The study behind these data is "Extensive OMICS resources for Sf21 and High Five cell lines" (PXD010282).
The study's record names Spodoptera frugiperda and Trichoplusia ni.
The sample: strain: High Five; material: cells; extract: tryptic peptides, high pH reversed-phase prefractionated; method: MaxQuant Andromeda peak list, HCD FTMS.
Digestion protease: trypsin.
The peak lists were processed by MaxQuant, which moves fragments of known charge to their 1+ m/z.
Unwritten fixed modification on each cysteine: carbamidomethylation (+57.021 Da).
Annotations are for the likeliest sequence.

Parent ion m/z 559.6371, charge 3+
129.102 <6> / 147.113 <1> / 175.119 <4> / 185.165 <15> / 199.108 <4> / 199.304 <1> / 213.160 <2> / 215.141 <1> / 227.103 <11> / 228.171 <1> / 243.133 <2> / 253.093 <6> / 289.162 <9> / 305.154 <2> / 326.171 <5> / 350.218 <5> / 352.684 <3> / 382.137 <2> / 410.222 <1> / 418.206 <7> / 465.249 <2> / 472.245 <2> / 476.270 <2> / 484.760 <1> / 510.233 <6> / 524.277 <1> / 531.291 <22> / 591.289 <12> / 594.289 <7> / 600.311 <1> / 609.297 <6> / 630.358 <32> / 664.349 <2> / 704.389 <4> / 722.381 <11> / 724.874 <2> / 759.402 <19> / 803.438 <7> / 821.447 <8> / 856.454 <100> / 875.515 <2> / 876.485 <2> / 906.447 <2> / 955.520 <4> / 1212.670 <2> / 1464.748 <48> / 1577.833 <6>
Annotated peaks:
mz,ion
175.119,y1
185.165,a2
199.108,int(PE-CO)
213.160,b2
215.141,int(IE-CO)
227.103,int(PE)
228.171,int(KV)
243.133,int(IE)
253.093,int(HD)
289.162,y2
326.171,int(VPE)
350.218,b3
382.137,int(HDE)
418.206,y3
465.249,b4
472.245,int(DEKV)
510.233,int(HDEK)
524.277,b9++
531.291,y4
594.289,b5
630.358,y5
664.349,y11++
722.381,b6
759.402,y6
803.438,b7-H2O
821.447,b7
856.454,y7
955.520,y8
1212.670,y10
1464.748,y12
1577.833,y13
Best candidate: VIHDEKVPEVIENR
Confidence: 0.99
Formula: C73H121N21O24 | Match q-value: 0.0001 | Neutral mass: 1675.889 Da | Stretches of unproven order: none